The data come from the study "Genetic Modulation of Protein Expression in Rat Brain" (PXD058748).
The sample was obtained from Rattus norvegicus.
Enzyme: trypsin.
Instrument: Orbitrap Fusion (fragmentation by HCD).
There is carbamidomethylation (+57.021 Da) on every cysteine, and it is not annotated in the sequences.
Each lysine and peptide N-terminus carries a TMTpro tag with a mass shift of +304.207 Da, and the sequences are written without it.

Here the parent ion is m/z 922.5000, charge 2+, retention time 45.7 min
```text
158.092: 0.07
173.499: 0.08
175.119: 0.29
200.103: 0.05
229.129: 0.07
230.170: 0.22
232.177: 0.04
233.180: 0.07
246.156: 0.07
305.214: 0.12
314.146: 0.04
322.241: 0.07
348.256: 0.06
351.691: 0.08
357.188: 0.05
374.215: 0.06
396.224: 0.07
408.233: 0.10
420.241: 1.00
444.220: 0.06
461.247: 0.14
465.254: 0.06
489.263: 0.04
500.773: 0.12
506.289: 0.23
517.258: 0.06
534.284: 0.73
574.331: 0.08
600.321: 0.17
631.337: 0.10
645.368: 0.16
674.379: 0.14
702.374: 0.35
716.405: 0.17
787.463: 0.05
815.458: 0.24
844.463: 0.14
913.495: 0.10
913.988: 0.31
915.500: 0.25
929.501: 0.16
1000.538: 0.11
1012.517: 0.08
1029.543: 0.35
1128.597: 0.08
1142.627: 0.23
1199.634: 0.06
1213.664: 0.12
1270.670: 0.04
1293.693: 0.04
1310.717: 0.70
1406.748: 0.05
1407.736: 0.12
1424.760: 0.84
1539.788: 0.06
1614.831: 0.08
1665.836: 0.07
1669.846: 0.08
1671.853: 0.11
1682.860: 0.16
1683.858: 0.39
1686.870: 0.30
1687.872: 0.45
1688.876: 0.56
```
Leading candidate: DNPALNAQAALSQAR
Match confidence: almost certain
PTMs: only the fixed ones
Elemental formula: C71[13C]7H131N23[15N]2O26
Precursor error: -1.0 ppm
Matched intensity: 71%
Backbone bonds with an ion: 14 of 14
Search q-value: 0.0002
Source protein: Mammary tumor virus receptor 2, isoform CRA_a (Znrd2, A6HZ96)
Protein positions: 83-97
Neutral mass: 1842.985 Da
What each peak is: {"158.092": "y1-NH3", "175.119": "y1", "200.103": "int AQ", "229.129": "y2-NH3", "246.156": "y2", "305.214": "whole tag", "314.146": "int NAQ", "357.188": "y3-NH3", "374.215": "y3", "396.224": "int NPAL", "420.241": "b1", "444.220": "y4-NH3", "461.247": "y4", "506.289": "a2", "517.258": "b2-NH3", "534.284": "b2", "574.331": "y5", "631.337": "b3", "645.368": "y6", "674.379": "a4", "702.374": "b4", "716.405": "y7", "787.463": "a5", "815.458": "b5", "844.463": "y8", "913.495": "precursor-H2O²⁺", "913.988": "precursor-NH3²⁺", "915.500": "y9", "929.501": "b6", "1000.538": "b7", "1012.517": "y10-NH3", "1029.543": "y10", "1128.597": "b8", "1142.627": "y11", "1199.634": "b9", "1213.664": "y12", "1270.670": "b10", "1293.693": "y13-NH3", "1310.717": "y13", "1406.748": "y14-H2O", "1407.736": "y14-NH3", "1424.760": "y14"}